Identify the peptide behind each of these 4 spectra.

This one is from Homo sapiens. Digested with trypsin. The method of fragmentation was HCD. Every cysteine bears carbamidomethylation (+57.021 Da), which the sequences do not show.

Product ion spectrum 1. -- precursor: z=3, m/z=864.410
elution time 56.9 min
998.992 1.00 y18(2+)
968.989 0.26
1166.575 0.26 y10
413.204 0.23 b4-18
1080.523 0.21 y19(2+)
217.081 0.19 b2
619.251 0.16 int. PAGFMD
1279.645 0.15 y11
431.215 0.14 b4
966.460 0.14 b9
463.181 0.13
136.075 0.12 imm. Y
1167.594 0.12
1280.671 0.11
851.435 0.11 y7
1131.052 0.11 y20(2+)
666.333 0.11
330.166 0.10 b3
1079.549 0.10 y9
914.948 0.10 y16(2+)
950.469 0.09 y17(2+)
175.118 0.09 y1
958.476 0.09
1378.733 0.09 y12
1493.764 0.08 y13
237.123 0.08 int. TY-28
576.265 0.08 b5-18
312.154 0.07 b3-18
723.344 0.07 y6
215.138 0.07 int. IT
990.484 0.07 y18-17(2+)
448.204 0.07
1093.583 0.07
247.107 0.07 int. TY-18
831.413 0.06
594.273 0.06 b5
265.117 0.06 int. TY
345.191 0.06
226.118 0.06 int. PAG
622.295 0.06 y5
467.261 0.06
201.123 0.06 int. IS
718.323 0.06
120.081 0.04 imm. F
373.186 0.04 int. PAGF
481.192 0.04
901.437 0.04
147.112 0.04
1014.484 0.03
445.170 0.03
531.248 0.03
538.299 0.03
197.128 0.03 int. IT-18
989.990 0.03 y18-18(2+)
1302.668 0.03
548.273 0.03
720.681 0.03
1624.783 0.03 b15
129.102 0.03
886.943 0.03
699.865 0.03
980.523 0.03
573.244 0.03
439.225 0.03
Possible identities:
* TDITYPAGFMDVISIDKTGENFR as its M+1 isotope	probable
Precursor neutral mass: 2590.208 Da (M+1 peak)
Stretches of unproven order: T1-D2, G8-F9, G19-F22

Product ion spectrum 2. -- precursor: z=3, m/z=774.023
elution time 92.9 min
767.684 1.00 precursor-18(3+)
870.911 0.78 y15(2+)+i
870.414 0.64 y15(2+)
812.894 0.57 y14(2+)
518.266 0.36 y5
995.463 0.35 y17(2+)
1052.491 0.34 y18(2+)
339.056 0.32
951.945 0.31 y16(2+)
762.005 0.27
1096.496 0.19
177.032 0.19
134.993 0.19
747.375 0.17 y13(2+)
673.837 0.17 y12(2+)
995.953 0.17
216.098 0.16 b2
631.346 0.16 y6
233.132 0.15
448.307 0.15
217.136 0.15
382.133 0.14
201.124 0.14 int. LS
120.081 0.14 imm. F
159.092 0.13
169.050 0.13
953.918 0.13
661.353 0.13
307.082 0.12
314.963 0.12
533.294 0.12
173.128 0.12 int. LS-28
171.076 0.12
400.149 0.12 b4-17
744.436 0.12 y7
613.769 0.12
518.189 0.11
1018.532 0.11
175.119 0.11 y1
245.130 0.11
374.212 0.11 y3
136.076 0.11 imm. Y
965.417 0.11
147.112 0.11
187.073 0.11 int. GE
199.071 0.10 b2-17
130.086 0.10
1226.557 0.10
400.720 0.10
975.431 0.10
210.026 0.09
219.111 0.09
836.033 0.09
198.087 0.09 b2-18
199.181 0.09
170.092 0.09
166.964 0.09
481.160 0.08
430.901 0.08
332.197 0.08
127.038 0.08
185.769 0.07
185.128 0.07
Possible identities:
* QSNSYDMFMRGEEILSGAQR as its M+1 isotope	probable
Precursor neutral mass: 2319.047 Da (M+1 peak)
Stretches of unproven order: Q1-S2, M9-E13, S16-G17, A18-Q19

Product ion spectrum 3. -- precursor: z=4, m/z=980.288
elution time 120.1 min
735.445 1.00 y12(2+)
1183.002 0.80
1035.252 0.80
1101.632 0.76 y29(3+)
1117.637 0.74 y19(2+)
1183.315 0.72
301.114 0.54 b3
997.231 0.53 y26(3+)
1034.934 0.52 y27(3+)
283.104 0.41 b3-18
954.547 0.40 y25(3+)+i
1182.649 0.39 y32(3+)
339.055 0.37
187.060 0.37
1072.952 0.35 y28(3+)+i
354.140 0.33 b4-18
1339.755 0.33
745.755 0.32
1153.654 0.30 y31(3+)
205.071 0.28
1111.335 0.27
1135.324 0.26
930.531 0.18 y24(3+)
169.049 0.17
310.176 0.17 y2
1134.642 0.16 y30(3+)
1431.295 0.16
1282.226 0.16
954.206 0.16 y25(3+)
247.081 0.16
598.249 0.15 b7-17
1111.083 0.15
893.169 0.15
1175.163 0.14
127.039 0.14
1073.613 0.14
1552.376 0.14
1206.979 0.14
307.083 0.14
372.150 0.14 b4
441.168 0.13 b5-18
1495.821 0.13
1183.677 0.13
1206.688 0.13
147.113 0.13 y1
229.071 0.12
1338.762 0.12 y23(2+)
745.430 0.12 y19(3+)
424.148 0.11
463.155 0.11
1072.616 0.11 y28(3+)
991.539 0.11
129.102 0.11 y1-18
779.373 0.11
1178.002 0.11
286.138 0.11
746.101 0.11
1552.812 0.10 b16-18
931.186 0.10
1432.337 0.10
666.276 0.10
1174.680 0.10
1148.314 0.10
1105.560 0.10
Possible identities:
* EGNASGVSLLEALDTILPPTRPTDKPLRLPLQDVYK as its M+1 isotope	probable
Precursor neutral mass: 3917.123 Da (M+1 peak)
Stretches of unproven order: E1-N3, D14-L17, P18-D24, K25-V34

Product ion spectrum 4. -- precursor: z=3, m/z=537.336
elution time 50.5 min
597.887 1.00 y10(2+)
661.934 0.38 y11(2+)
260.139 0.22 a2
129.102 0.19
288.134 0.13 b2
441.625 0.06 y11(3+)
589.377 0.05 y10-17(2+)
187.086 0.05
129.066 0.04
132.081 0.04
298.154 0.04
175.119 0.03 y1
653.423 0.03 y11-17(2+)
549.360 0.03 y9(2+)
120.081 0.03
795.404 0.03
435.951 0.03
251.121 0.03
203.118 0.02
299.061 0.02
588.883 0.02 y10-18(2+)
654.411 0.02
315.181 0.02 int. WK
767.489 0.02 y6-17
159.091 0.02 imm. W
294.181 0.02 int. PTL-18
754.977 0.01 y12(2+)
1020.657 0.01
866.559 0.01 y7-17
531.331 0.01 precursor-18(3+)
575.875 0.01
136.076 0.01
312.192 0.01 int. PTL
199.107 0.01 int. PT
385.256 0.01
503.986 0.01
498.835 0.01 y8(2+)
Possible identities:
* TWKPTLVILRINR	confident
Precursor neutral mass: 1608.986 Da
Stretches of unproven order: L6-N12